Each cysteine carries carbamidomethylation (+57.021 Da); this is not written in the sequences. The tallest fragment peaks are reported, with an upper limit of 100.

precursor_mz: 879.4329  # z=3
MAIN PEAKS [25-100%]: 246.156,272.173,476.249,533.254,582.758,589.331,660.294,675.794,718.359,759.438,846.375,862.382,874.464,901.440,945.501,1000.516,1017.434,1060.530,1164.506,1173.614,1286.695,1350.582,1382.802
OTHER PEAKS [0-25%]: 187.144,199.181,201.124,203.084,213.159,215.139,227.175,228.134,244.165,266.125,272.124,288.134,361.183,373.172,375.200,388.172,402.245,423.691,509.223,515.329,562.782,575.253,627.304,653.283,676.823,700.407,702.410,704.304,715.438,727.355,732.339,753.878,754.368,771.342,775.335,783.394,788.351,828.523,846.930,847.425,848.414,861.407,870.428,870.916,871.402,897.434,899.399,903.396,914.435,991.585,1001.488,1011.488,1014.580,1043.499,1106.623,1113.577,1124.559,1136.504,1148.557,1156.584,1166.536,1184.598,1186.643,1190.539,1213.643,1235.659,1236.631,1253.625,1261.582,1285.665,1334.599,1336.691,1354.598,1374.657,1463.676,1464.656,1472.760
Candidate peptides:
1. HGAPPDEAAGNFWILDADGLITEAR [very strong, 99%]
Modifications: none
Elemental formula: C117H174N32O38
Mass error: +3.9 ppm
Intensity explained: 50%
Bond coverage: 19 of 24
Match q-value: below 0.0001
Source protein: Malate dehydrogenase (Esi_0061_0051, D8LQY1)
Residues: 393-417
Neutral mass: 2635.277 Da
Fragment matches:
246.16 y2 +AR
375.20 y3 +E
476.25 y4 +T
589.33 y5 +I
702.41 y6 +L
759.44 y7 +G
874.46 y8 +D
945.50 y9 +A
1060.53 y10 +D
1173.61 y11 +L
1286.70 y12 +I
1472.76 y13 +W
266.13 b3 +HGA
575.25 b6 +PPD
288.13 b6^2
704.30 b7 +E
775.34 b8 +A
388.17 b8^2
846.38 b9 +A
423.69 b9^2
903.40 b10 +G
1017.43 b11 +N
509.22 b11^2
1164.51 b12 +F
582.76 b12^2
1350.58 b13 +W
675.79 b13^2
1463.68 b14 +I
732.34 b14^2
1043.50 y10-NH3
1156.58 y11-NH3
187.14 internal-IT-CO
199.18 internal-IL-CO
215.14 internal-IT
227.18 internal-IL
272.12 internal-EAA

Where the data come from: The sample under study is from Ectocarpus siliculosus. Recorded for this sample: strain: Ec32; material: histones from isolated nuclei; extract: acid-extracted histones, SDS-PAGE gel band, protease digest. The sample was digested using trypsin. Fragmentation by HCD; spectra measured on Q Exactive HF-X.